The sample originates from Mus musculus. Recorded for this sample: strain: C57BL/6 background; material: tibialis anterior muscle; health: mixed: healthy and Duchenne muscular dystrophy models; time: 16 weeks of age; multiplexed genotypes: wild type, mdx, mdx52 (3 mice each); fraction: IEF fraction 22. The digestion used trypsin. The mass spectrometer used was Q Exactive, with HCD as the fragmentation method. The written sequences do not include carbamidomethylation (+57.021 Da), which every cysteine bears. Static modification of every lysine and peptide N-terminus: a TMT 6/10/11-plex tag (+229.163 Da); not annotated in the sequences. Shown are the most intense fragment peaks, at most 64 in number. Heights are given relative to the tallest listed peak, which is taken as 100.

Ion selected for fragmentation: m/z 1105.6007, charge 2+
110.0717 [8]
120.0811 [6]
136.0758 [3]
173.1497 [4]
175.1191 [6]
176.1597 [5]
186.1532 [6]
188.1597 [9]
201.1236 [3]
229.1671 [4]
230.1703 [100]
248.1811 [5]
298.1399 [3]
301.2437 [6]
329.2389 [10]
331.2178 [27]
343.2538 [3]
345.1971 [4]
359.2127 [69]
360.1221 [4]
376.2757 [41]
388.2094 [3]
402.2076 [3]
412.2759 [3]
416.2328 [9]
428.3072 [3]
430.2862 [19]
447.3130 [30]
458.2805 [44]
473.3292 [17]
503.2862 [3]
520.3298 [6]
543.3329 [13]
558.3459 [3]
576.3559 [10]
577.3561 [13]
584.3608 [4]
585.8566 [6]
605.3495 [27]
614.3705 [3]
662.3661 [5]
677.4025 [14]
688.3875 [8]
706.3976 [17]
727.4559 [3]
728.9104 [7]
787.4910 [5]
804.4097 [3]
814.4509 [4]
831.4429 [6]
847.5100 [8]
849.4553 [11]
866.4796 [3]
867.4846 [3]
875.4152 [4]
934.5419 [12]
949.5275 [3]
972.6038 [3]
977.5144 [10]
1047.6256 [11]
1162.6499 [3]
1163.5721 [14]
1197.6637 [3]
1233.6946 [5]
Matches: {"EVFTE(+14.02)QADLSGITEAK": "90%"}
Mods: methylation on E5
Error: -0.7 ppm
Share of listed intensity explained: 72%
Cleavages seen: 14 of 15
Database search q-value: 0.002
Protein's organism: Mus musculus
Precursor neutral mass: 2209.187 Da
Fragment assignments: cleaved tag 230.17, b1 359.21, b2 458.28, y1 376.28, y2 447.31, b3 605.35, a1 331.22, a2 430.29, b4 706.40, y4 677.40, b8 1163.57, a3 577.36, y7 934.54, y8 1047.63, b5 849.46, b6 977.51, y3 576.36, y6 847.51, b4-H2O 688.39, Imm-F 120.08, b5-H2O 831.44, y10 1233.69, y9 1162.65, y3-H2O 558.35, LS internal 201.12